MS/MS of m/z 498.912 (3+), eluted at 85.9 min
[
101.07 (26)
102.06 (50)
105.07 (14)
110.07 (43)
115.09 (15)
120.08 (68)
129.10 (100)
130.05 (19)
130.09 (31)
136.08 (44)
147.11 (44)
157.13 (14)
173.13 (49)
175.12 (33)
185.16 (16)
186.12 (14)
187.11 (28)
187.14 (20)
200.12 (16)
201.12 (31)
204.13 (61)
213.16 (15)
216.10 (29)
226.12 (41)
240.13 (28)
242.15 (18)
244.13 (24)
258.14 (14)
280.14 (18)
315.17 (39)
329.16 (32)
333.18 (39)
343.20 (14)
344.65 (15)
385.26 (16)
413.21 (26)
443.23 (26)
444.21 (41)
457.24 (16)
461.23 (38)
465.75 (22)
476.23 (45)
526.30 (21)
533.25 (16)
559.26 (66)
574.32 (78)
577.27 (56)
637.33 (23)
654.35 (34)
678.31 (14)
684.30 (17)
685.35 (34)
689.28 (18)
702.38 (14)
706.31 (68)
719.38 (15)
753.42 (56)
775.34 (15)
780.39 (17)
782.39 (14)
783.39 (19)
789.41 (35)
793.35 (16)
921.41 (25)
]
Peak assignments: y1 +K at 147.11; y2 +G at 204.13; y3 +E at 333.18; y4 +Q at 461.23; y5 +L at 574.32; y6 +Q at 702.38; y7 +S at 789.41; b1 +(carb)-R at 200.12; b2 +E at 329.16; b3 +F at 476.23; b4 +T at 577.27; b5 +E at 706.31; b6 +S at 793.35; b7 +Q at 921.41; y1-H2O at 129.10; y1-NH3 at 130.09; y2-H2O at 186.12; y2-NH3 at 187.11; y3-H2O at 315.17; y4-H2O at 443.23; y4-NH3 at 444.21; y6-NH3 at 685.35; b4-H2O at 559.26; b4-H2O^2 at 280.14; b5-NH3 at 689.28; b5-H2O^2 at 344.65; b6-H2O at 775.34; int(SQ) at 216.10; int(QL) at 242.15; int(SQLQ) at 457.24; imm(Q) at 101.07; imm(E) at 102.06; imm(F) at 120.08
Top candidate: (carb)-REFTESQLQEGK (confidence 99%)
Modified residues: carbamylation on the N-terminus
Explained intensity: 62%
Protein: Transgelin (TAGLN, Q01995)
Residues: 161-172
Protein's organism: Homo sapiens
Neutral mass: 1493.714 Da
Residues the ladder does not order: none

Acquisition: The material is from Homo sapiens. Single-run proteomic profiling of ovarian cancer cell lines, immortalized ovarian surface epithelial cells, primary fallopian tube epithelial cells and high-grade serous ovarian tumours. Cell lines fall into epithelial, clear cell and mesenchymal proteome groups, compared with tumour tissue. Sample conditions: material: cell line; strain: KURAMOCHI. The proteins had been digested by trypsin. Fragmentation was done with HCD.